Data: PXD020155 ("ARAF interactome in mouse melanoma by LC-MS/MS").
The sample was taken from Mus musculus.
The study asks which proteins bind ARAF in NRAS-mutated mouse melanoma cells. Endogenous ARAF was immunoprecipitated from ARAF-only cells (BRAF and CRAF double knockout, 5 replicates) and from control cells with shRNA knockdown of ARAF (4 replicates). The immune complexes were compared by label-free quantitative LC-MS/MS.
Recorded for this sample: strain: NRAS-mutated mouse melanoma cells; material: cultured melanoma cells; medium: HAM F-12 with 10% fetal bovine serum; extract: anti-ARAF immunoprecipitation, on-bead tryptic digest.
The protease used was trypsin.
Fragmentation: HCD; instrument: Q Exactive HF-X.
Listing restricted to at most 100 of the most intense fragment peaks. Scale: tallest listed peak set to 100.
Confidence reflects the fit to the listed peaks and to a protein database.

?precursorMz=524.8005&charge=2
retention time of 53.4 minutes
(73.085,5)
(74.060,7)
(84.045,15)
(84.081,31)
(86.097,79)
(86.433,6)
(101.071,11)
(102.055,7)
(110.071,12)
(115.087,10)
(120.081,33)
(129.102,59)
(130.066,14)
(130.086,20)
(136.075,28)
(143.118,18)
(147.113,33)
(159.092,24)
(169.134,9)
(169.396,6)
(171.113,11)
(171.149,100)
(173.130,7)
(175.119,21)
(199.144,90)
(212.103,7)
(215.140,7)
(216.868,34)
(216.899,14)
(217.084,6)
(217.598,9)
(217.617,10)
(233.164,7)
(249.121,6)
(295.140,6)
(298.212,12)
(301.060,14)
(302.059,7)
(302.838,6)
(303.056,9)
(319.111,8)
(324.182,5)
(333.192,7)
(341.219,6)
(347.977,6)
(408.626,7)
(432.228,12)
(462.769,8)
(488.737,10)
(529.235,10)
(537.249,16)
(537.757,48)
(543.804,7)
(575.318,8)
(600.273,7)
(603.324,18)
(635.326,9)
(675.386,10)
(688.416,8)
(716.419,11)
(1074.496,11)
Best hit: GIFREIWK (confident)
Molecular formula: C51H77N13O11
Calculated monoisotopic mass: 1047.5866 Da
Source protein: Pleckstrin homology domain-containing family O member 1 (Plekho1, Q9JIY0)
Protein's organism: Mus musculus
Stretches of unproven order: G1-I2, F3-R4
Matched peaks: 84.045 immonium E-H2O, 84.081 immonium K-NH3, 86.097 immonium L/I, 102.055 immonium E, 120.081 immonium F, 129.102 y1-H2O, 130.086 y1-NH3, 143.118 a2, 147.113 y1, 159.092 immonium W, 171.113 b2, 333.192 y2, 575.318 y4, 603.324 b5